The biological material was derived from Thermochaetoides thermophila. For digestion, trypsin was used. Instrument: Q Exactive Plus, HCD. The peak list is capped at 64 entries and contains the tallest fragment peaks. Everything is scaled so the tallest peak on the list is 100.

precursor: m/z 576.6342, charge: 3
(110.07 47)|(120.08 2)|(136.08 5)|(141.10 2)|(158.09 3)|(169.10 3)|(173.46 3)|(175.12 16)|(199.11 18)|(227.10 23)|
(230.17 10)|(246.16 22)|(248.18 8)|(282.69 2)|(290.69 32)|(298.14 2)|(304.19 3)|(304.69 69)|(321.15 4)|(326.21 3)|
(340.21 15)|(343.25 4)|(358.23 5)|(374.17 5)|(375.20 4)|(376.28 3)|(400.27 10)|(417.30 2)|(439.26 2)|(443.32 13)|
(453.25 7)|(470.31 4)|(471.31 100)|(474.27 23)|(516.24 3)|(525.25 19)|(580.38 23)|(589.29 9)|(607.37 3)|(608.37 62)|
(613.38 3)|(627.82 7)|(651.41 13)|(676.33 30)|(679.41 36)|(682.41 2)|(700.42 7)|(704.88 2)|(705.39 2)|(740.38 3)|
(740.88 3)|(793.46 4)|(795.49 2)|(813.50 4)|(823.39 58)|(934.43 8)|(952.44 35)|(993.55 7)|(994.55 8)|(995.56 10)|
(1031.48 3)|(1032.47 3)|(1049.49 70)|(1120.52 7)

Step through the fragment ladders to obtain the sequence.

Since the precursor at m/z 576.6342 has charge 3+, its neutral mass is 1726.881 Da.

y ions: C-terminus first, starting mass water plus a proton (19.018):
y1 175.12: +156.10 = R
y2 246.16: +71.04 = A
y3 375.20: +129.04 = E
y4 474.27: +99.07 = V
y5 589.29: +115.02 = D
y6 676.33: +87.04 = S
y7 823.39: +147.06 = F
y8 952.44: +129.05 = E
y9 1049.49: +97.05 = P
y10 1120.52: +71.03 = A
Step from the final y ion to the whole peptide (MH+): 607.37 = a gap of unknown composition

For the b series, read from the N-terminus and start from a proton (1.007):
b1 343.25: +342.24 = L/I with the terminal +229.16
b2 400.27: +57.02 = G
b3 471.31: +71.04 = A
b4 608.37: +137.06 = H
b5 679.41: +71.04 = A

This spectrum was matched to (+229.16)-IGAHAPEFSDVEAR, which has a computed mass of 1726.884 Da. Telling L from I takes more than these masses.

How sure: confident
Identified fragments:
immonium H	110.07
immonium F	120.08
int(AP-CO)	141.10
y1-NH3	158.09
int(AP)	169.10
y1	175.12
int(PE-CO)	199.11
int(PE)	227.10
whole tag	230.17
y2	246.16
int(APE)	298.14
b4++	304.69
b5++	340.21
b1	343.25
int(PEF)	374.17
y3	375.20
b2	400.27
a3	443.32
b7++	453.25
b3	471.31
y4	474.27
y9-H2O++	516.24
y9++	525.25
a4	580.38
y5	589.29
b4	608.37
b10++	627.82
a5	651.41
y6	676.33
b5	679.41
y7	823.39
y8-H2O	934.43
y8	952.44
y9-H2O	1031.48
y9	1049.49
y10	1120.52
Further peaks fit a co-eluting peptide: (+229.16)-QIAASIYR [z=2] - b4 613.38, b5 700.42, y7 793.46, b6 813.50